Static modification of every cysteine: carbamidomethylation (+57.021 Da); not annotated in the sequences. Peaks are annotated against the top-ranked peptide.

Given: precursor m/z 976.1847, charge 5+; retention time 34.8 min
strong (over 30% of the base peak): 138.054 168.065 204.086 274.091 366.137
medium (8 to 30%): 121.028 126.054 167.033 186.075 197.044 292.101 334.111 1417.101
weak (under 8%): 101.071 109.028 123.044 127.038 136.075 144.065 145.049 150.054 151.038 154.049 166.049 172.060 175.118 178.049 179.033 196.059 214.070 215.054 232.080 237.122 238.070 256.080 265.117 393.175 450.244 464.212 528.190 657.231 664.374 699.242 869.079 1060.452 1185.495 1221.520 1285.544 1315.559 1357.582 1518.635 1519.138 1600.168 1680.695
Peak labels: 175.12: y1 +R | 450.24: y3 +QF | 664.37: y5 +TI | 265.12: b2 +TY | 393.18: b3 +Q | 464.21: b4 +A | 237.12: a2 | 138.05: HexNAc fragment oxonium | 144.07: HexNAc fragment oxonium | 168.07: HexNAc-2H2O oxonium | 186.08: HexNAc-H2O oxonium | 204.09: HexNAc oxonium | 274.09: NeuAc-H2O oxonium | 292.10: NeuAc oxonium | 366.14: HexHexNAc oxonium | 528.19: Hex2HexNAc oxonium | 657.23: HexHexNAcNeuAc oxonium | 1315.56: Y0++ | 1417.10: Y1++ | 1518.64: Y2++ | 1680.70: Y4++ | 101.07: immonium Q | 136.08: immonium Y | 1519.14: Y2++ iso1
Best match: TYQASYFYCDAN[Glycan:HexNAc5Hex4NeuAc2]HTEDTIQFR isolated at M+1
ID confidence: fairly high
Close rivals: none
PTMs: an N-glycan of composition HexNAc5Hex4NeuAc2 on N12
Formula: C202H299N37O100S
Calculated mass: 4874.9170 Da
Bond coverage: 6 of 20
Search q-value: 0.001
Protein match: Lipocalin/cytosolic fatty-acid binding domain-containing protein (LOC100050100, A0A9L0RPN5)
Position in protein: 61-81
Neutral mass: 4875.887 Da (M+1 peak)

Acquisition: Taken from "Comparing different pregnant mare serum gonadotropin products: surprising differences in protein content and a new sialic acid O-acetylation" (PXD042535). Sample origin: Equus caballus. The study compares the protein composition and the site-specific N-glycosylation of four commercial pregnant mare serum gonadotropin (equine chorionic gonadotropin) products by proteomics. Each product is one run, analysed for protein identification and glycopeptides. Protein digestion was performed with trypsin. The measurements were made on Q Exactive.